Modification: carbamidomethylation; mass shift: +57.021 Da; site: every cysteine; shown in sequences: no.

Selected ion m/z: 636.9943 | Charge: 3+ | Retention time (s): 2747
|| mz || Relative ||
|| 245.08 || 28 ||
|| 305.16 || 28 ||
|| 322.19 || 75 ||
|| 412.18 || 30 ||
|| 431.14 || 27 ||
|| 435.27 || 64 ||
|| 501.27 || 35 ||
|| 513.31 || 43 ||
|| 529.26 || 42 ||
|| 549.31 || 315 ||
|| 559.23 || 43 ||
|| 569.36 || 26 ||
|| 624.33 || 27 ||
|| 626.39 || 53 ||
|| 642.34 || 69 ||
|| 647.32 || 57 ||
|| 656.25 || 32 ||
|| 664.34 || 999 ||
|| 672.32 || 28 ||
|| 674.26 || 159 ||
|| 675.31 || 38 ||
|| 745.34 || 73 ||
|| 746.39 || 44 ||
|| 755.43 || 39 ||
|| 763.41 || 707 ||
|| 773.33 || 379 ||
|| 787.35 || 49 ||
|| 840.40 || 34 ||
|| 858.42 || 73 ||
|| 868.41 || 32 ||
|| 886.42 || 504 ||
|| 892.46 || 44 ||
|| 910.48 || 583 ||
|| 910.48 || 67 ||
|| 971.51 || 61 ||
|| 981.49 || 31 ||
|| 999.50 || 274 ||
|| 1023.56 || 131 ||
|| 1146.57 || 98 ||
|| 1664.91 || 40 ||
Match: DEEGKDVLLFVDNIFR 99%
PTMs: none
Elemental formula: C86H133N21O28
Precursor error: -1.0 ppm
Share of listed intensity explained: 89%
Organism: Caulobacter vibrioides
Order not shown by the fragments: D1-E2, E3-G4, F15-R16
Peak annotations: 245.08 b2; 305.16 y2-NH3; 322.19 y2; 431.14 b4; 435.27 y3; 549.31 y4; 559.23 b5; 647.32 y5-NH3; 656.25 b6-H2O; 664.34 y5; 672.32 b12-NH3++; 674.26 b6; 745.34 a7; 746.39 y6-NH3; 763.41 y6; 773.33 b7; 858.42 a8; 868.41 b8-H2O; 886.42 b8; 910.48 y7; 971.51 a9; 981.49 b9-H2O; 999.50 b9; 1023.56 y8; 1146.57 b10; 1664.91 y14

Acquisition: The sample comes from Caulobacter vibrioides NA1000. Sample conditions: strain: NA1000; material: whole cells. The proteins had been digested by trypsin. Measured on timsTOF Pro.